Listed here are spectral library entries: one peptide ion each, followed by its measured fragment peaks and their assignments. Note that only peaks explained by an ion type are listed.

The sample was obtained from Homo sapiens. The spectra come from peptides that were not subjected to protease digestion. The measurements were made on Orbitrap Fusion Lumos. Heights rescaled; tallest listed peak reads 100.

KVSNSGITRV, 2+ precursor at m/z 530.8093
228.171; 1.6 b2
521.806; 1.5 prec-H2O^2+
545.342; 2.0 y5
632.375; 2.7 y6
746.419; 3.0 y7
833.451; 30.6 y8
932.519; 12.6 y9
943.535; 1.2 b9
1060.614; 100.0 prec
Est. probability: 0.99

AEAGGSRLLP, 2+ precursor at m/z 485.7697
102.055; 3.4 E immonium
116.071; 23.3 y1
173.093; 28.2 a2
201.088; 32.3 b2
229.155; 1.9 y2
272.125; 4.2 b3
585.373; 1.3 y5
629.302; 5.5 b7
642.396; 7.8 y6
699.417; 41.0 y7
714.392; 6.4 a8
742.387; 14.3 b8
770.455; 100.0 y8
827.476; 19.4 a9
855.471; 41.7 b9
881.486; 5.1 y9-H2O
899.496; 1.1 y9
Est. probability: 0.99